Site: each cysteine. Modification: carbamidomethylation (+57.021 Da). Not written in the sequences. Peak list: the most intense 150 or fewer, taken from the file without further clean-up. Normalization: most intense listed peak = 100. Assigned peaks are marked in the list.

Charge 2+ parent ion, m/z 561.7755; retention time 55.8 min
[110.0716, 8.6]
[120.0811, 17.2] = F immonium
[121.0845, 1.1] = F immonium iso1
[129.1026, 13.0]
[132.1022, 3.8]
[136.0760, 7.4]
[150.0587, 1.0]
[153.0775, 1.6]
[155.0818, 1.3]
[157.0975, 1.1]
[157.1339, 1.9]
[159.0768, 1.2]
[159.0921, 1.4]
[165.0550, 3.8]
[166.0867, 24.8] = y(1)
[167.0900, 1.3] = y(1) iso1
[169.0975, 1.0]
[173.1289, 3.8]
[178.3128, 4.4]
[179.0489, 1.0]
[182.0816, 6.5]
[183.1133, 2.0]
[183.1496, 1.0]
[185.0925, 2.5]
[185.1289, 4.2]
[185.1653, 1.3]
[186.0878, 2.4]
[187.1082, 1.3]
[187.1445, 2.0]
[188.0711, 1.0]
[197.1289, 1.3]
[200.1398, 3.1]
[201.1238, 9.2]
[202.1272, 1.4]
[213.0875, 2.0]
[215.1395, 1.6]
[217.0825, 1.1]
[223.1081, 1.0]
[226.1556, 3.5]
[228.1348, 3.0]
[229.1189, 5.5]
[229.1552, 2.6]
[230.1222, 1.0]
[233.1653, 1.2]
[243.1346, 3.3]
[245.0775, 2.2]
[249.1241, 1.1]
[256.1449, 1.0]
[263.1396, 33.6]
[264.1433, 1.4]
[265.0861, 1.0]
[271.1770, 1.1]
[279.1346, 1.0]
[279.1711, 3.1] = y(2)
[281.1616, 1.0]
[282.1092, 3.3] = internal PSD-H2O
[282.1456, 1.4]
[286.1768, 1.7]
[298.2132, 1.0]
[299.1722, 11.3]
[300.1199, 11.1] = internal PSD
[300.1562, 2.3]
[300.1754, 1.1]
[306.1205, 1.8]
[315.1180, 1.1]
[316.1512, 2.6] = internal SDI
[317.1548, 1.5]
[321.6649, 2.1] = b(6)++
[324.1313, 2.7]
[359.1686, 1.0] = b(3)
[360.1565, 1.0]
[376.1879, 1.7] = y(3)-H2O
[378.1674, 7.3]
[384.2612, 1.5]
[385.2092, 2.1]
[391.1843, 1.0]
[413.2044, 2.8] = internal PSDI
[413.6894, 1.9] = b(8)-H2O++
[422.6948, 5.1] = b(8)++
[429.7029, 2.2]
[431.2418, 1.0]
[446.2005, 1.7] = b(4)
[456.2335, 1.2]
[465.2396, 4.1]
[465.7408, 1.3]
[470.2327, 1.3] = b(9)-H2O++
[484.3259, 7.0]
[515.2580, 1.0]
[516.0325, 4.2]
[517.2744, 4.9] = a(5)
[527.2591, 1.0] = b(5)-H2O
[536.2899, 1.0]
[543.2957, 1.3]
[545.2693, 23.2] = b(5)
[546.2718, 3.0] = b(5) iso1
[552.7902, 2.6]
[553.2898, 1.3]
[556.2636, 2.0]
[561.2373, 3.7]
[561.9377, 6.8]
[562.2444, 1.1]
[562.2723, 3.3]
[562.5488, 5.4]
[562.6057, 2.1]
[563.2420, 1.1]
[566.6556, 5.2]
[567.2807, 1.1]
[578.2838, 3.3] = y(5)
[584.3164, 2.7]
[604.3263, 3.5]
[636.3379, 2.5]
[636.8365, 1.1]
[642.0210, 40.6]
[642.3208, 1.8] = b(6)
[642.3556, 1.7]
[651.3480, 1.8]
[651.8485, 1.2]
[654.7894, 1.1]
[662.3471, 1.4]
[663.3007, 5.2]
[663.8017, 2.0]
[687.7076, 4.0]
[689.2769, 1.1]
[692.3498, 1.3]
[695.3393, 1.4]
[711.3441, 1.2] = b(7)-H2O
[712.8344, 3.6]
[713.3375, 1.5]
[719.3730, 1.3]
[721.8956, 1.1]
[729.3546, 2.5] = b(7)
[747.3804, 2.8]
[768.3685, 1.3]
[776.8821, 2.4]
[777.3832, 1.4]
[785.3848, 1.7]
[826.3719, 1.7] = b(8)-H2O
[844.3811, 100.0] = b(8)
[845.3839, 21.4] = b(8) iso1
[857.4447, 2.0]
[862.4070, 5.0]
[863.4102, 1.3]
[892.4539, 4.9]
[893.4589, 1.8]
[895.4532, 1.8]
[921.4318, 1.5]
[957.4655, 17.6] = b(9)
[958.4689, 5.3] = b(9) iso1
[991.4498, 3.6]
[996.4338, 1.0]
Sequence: SDRSVPSDIF
P(correct): 99%
Alternative assignments: none
PTMs: none
Calculated monoisotopic mass: 1121.5353 Da
Error: +1.0 ppm
Explained intensity: 42%
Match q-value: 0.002
Order taken from the database: S1-R3

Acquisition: organism=Homo sapiens. Experimental condition: method: Orbitrap Fusion Lumos, chymotrypsin digest, EThcD. Proteins were subjected to digestion with chymotrypsin. Fragmentation used: HCD.